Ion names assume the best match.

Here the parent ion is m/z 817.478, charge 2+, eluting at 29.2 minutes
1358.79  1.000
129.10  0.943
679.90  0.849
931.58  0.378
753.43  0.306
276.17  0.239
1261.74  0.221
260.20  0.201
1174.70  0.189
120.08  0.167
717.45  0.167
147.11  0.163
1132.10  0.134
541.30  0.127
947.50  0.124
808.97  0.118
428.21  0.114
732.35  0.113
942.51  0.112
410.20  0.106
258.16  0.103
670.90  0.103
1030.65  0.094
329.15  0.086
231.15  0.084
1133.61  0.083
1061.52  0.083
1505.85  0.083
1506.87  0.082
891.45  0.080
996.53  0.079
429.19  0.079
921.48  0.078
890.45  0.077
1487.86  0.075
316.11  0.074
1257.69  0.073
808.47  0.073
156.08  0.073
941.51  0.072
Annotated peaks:
y1: 147.11
y2: 260.20
y7: 717.45
y9: 931.58
y10: 1030.65
y12: 1174.70
y13: 1261.74
y14: 1358.79
y14^2+: 679.90
y15: 1505.85
y15^2+: 753.43
b2: 276.17
y1-H2O: 129.10
y14-H2O^2+: 670.90
b2-H2O: 258.16
b13-H2O: 1257.69
p-H2O^2+: 808.47
p-NH3^2+: 808.97
internal-PSGS: 329.15
internal-PSGSV: 428.21
internal-PSGSVL: 541.30
imm(F): 120.08
Putative peptide: KFPSGSVLTGTLSVLK (confident, 99%)
Mods: none
Chemical formula: C75H128N18O22
Matched intensity: 78%
Order not fixed by the main ion series: G5-S6, L8-T9, G10-V14

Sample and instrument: Taxon: Homo sapiens. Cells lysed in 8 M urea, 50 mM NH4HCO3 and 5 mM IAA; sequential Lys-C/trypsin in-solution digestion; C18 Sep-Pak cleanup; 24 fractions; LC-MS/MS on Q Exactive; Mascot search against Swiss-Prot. The sample: run type: fraction series; strain: Hep3B; material: cells; health: hepatocellular carcinoma; method: Q Exactive, data-dependent LC-MS/MS; fraction: fraction 21. How were the ions fragmented? By HCD.